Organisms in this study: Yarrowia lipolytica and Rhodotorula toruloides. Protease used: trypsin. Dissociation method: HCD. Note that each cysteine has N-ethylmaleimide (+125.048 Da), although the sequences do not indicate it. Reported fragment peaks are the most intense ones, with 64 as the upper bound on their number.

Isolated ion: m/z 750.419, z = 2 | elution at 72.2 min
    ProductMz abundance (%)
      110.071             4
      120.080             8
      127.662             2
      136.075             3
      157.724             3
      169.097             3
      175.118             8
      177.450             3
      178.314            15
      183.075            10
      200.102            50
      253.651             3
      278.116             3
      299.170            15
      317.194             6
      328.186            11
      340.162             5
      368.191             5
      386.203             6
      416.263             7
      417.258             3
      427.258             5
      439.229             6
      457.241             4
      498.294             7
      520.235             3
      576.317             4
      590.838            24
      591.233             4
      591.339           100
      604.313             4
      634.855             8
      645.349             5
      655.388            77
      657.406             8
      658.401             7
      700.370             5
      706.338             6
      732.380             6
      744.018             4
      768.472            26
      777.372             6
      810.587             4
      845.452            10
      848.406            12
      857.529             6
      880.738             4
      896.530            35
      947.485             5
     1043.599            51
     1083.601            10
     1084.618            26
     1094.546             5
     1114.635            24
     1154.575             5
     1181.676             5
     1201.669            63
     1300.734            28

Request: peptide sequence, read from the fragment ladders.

Precursor (2+) at m/z 750.419: neutral mass 1498.823 Da.

y ions in order from the C-terminus, measured from water plus a proton (19.018):
y1 175.118: +156.100 = R
y3 317.194: +142.076 = a mass that would fit A + A
y(n) 655.388: +338.194 = a stretch of undetermined residues
y(n) 768.472: +113.084 = L/I
y(n) 896.530: +128.058 = Q
y(n) 1043.599: +147.069 = F
y(n) 1114.635: +71.036 = A
y(n) 1201.669: +87.034 = S
y(n) 1300.734: +99.065 = V
Difference between MH+ and the last y ion: 199.10 = a mass that would fit A + Q

Here is the b series, read from the N-terminus and starting from a proton (1.007):
b2 200.102: +199.095 = a mass that would fit A + Q
b3 299.170: +99.068 = V
b4 386.203: +87.033 = S
b5 457.241: +71.038 = A
b6 604.313: +147.072 = F
b8 845.452: +241.139 = a mass that would fit L/I + Q

These steps get as far as <gap 199.095>VSAFQL<gap 338.194><gap 142.076>R, leaving the gaps open. Leu and Ile weigh the same, so both are written L.

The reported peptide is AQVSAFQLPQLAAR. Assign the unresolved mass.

The gap of 199.095 is AQ, calculated 199.096.
The gap of 338.194 is PQL, calculated 338.195.
The gap of 142.076 is AA, calculated 142.074.
Total: 1498.826 Da calculated, 1498.823 Da from the precursor.

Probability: 0.99
Annotated peaks:
mz,ion
120.080,imm F
175.118,y1
183.075,b2-NH3
200.102,b2
299.170,b3
317.194,y3
368.191,b4-H2O
386.203,b4
439.229,b5-H2O
457.241,b5
576.317,a6
604.313,b6
655.388,y6
768.472,y7
845.452,b8
896.530,y8
1043.599,y9
1114.635,y10
1201.669,y11
1300.734,y12